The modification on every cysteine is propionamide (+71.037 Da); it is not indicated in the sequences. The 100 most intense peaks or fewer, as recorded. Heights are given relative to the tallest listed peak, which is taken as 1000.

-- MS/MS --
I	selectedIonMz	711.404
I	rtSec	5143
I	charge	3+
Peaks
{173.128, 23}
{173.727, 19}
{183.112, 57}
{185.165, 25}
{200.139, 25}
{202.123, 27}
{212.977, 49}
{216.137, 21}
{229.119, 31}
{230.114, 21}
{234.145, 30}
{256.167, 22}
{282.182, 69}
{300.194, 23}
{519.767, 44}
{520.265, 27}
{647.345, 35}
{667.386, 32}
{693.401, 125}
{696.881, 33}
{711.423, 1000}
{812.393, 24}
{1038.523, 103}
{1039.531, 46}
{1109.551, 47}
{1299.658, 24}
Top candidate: LSVLDLVVALAPHADEAAISK, 90%
PTMs: none
Calculated mass: 2131.1889 Da
Bonds covered: 6 of 20
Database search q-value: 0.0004
Protein's organism: Bos taurus
Order taken from the database: L1-V3, L4-V7, A9-L10, P12-I19, S20-K21
Ions assigned: 173.128 a(2) | 183.112 b(2)-H2O | 216.137 y(2)-H2O | 229.119 int. LD | 234.145 y(2) | 256.167 int. ALA | 282.182 b(3)-H2O | 300.194 b(3) | 519.767 y(10)²⁺ | 520.265 y(10)²⁺ M+1 | 647.345 y(13)²⁺ | 696.881 y(14)²⁺ | 1038.523 y(10) | 1039.531 y(10) M+1 | 1109.551 y(11)

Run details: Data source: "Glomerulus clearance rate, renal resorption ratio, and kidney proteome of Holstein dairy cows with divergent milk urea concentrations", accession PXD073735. The sample comes from Bos taurus. Experimental condition: strain: German Holstein; material: kidney cortex and medulla; medium: total mixed ration, 15% crude protein. The digestion used trypsin. Tandem mass spectra were obtained on Q Exactive HF.